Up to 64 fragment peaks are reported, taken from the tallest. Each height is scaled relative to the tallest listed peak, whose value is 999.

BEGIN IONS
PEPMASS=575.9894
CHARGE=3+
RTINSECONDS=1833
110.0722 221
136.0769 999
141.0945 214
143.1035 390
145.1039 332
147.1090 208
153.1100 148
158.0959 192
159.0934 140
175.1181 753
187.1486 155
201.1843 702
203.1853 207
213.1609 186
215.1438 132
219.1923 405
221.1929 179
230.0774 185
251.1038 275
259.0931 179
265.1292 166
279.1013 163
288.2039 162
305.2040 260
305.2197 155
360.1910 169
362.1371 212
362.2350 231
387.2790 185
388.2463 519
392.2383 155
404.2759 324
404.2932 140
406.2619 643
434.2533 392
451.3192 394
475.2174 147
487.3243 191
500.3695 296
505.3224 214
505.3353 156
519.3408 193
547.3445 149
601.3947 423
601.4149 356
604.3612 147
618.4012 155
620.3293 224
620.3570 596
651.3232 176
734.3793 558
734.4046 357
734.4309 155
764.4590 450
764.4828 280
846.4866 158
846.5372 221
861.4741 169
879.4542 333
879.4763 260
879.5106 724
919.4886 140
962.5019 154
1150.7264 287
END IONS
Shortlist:
  [+304.2054]-TVDNIDYTIVLR: very high, 99%
Theoretical neutral mass: 1724.9616 Da
Bond coverage: 10 of 11
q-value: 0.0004
Source protein: Ketose-bisphosphate aldolase class-II family protein (DS421_19g645800, A0A6B9V6H0)
Position in protein: 727-738
Taxon: Arachis hypogaea
Residues the ladder does not order: T8-I9
Peak assignments:
* 175.1181 = y1
* 288.2039 = y2
* 387.2790 = y3
* 601.3947 = y5
* 764.4590 = y6
* 879.4763 = y7
* 406.2619 = b1
* 505.3224 = b2
* 620.3570 = b3
* 734.4046 = b4
* 962.5019 = b6
* 861.4741 = y7-H2O
* 487.3243 = b2-H2O
* 136.0769 = imm(Y)

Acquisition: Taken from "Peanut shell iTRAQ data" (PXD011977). Taxon: Arachis hypogaea. Enzyme: trypsin. These spectra were measured on TripleTOF 5600.